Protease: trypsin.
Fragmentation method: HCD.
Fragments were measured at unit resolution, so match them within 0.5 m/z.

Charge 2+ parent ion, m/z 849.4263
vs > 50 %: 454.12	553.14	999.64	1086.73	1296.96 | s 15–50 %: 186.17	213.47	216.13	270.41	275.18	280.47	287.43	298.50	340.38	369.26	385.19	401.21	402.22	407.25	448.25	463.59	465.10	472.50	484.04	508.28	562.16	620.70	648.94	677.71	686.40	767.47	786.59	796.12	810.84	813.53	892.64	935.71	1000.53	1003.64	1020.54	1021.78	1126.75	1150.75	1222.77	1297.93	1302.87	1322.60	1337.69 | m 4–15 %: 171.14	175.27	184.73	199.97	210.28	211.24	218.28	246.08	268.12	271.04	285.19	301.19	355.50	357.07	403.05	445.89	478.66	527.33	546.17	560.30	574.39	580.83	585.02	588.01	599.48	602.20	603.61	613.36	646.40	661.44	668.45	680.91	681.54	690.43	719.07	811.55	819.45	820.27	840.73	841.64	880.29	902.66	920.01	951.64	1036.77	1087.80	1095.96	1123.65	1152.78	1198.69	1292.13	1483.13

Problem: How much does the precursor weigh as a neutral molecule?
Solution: The calculation (m/z − 1.00728) × 2 returns 1696.838 Da.

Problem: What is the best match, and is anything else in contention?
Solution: TNADPISPTQQEAVAR
Conf.: very strong, 99%
Also possible: nothing close

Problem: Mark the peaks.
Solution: y1+ at 175.27, b2+ at 216.13, y2+ at 246.08, b3+ at 287.43, b4-NH3+ at 385.19, b4+ at 402.22, b4+ M+1 at 403.05, y12++ at 648.94, b7-H2O+ at 681.54, p-H2O++ at 840.73, y8+ at 902.66, y9+ at 999.64, y9+ M+1 at 1000.53, y10+ at 1086.73, y10+ M+1 at 1087.80, y12+ at 1296.96, y12+ M+1 at 1297.93

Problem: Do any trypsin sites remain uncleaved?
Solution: The peptide contains none.